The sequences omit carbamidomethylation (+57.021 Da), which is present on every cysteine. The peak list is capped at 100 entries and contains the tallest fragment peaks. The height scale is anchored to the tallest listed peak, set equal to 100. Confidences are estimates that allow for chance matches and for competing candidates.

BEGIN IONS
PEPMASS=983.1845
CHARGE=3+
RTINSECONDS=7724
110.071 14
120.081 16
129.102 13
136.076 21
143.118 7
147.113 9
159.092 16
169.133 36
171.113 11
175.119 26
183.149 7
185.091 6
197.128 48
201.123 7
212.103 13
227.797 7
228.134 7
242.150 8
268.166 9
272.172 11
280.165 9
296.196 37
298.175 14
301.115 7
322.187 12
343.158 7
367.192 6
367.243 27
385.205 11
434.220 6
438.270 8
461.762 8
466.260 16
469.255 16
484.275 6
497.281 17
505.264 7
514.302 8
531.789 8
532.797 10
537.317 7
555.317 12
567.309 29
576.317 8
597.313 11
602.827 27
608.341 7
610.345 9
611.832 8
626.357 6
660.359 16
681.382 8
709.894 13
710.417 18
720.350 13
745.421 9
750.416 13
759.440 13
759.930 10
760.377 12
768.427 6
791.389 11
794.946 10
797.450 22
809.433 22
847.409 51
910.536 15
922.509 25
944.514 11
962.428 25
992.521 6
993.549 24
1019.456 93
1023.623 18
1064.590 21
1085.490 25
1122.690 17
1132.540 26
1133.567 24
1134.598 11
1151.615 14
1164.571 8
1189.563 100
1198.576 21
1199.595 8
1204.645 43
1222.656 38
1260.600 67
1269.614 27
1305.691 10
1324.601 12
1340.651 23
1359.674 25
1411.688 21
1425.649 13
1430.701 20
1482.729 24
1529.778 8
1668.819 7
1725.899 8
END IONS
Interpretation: YPHLVAGALAASAPVVAVAGLGDSYQFFR
Estimated probability: 0.99
Competing matches: none
Precursor mass error: -2.6 ppm
Matched intensity: 61%
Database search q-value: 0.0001
Measured neutral mass: 2946.532 Da
Stretches of unproven order: Y1-A8
Annotated peaks: 175.119 -> y1, 322.187 -> y2, 469.255 -> y3, 597.313 -> y4, 760.377 -> y5, 847.409 -> y6, 962.428 -> y7, 1019.456 -> y8, 1132.540 -> y9, 1189.563 -> y10, 1260.600 -> y11, 1359.674 -> y12, 1430.701 -> y13, 1529.778 -> y14, 1725.899 -> y16, 809.433 -> b8, 922.509 -> b9, 461.762 -> b9^2, 993.549 -> b10, 497.281 -> b10^2, 1064.590 -> b11, 532.797 -> b11^2, 1151.615 -> b12, 576.317 -> b12^2, 1222.656 -> b13, 611.832 -> b13^2, 660.359 -> b14^2, 709.894 -> b15^2, 794.946 -> b17^2, 567.309 -> b12-H2O^2, 1204.645 -> b13-H2O, 602.827 -> b13-H2O^2, 750.416 -> b16-H2O^2, 143.118 -> int. VA-CO, 169.133 -> int. PV-CO, 171.113 -> int. VA, 197.128 -> int. PV, 228.134 -> int. VAG, 242.150 -> int. GAL, 268.166 -> int. APV, 296.196 -> int. PVV, 343.158 -> int. GLGD, 110.071 -> Imm-H, 120.081 -> Imm-F, 136.076 -> Imm-Y

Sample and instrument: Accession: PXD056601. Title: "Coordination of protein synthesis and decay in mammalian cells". The sample comes from Mus musculus. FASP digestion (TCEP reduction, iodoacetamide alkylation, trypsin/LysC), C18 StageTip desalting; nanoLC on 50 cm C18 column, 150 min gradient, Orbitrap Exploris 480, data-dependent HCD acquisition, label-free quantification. The proteins had been digested by trypsin. Measured on Orbitrap Exploris 480 (HCD).